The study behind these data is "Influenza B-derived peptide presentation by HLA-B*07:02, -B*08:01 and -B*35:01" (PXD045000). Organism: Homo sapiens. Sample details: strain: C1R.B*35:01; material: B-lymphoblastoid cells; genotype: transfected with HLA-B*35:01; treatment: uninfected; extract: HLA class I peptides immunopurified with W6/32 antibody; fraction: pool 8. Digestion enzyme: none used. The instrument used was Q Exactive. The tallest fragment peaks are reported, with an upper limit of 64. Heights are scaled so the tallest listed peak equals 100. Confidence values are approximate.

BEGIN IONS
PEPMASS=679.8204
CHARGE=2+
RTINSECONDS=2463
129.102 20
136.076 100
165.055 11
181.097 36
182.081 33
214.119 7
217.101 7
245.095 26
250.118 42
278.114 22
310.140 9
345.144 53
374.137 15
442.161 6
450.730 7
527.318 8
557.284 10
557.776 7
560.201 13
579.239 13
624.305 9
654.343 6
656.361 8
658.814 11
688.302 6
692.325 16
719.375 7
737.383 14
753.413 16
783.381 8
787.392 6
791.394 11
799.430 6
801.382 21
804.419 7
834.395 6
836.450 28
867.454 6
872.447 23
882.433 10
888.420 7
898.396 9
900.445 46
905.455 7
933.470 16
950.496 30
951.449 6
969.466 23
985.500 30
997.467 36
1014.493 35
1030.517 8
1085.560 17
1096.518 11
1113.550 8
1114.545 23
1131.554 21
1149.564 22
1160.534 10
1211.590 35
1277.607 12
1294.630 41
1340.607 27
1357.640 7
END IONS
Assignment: M[Oxidation]PEGEKLVNYY
How sure: 99%
PTMs: oxidation on M1
Elemental formula: C61H91N13O20S
Calculated mass: 1357.6224 Da
Bond coverage: 9 of 10
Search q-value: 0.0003
From protein: TBC1 domain family member 9B (TBC1D9B, Q66K14)
Ions assigned: 182.081 (y1), 345.144 (y2), 799.430 (y6), 985.500 (y8), 1114.545 (y9), 557.776 (y9++), 1211.590 (y10), 245.095 (b2), 374.137 (b3), 560.201 (b5), 688.302 (b6), 801.382 (b7), 900.445 (b8), 450.730 (b8++), 1014.493 (b9), 442.161 (y3-NH3), 181.097 (b2-CH4SO), 310.140 (b3-CH4SO), 737.383 (b7-CH4SO), 836.450 (b8-CH4SO), 882.433 (b8-H2O), 950.496 (b9-CH4SO), 997.467 (b9-NH3), 1113.550 (b10-CH4SO), 1160.534 (b10-NH3), 217.101 (a2), 214.119 (int(VN)), 250.118 (int(NY-CO)), 278.114 (int(NY)), 654.343 (int(PEGEKL)), 136.076 (immonium Y)